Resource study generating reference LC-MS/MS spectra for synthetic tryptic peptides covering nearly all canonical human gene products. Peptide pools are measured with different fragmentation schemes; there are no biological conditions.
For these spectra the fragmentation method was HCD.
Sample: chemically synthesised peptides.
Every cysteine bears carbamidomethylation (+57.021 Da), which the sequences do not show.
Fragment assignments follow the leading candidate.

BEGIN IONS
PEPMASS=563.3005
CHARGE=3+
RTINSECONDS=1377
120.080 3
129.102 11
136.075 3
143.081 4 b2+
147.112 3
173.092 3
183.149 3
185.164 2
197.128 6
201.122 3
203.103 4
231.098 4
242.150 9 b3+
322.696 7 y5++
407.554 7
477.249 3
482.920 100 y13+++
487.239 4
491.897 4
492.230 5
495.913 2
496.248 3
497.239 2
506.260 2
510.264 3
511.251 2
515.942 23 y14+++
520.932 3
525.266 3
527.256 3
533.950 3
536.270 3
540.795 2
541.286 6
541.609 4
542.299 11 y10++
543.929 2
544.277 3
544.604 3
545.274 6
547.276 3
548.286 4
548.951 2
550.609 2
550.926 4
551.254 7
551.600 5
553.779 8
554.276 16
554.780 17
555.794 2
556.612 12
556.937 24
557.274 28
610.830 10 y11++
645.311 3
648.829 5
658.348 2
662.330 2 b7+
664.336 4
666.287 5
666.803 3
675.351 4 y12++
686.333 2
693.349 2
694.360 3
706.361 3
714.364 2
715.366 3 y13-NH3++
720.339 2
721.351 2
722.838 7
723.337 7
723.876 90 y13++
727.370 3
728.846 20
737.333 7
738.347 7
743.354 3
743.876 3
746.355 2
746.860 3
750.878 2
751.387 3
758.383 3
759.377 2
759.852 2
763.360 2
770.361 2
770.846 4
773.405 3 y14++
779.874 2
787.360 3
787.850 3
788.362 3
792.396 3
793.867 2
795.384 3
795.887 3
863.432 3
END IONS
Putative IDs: {"AAVPEHGVAPDAERLR": "probable"}
Calculated monoisotopic mass: 1686.8802 Da; Error: -0.3 ppm; Matched intensity: 39%; Bonds covered: 7 of 15; Precursor neutral mass: 1686.880 Da; Residues the ladder does not order: V8-D11, A12-R16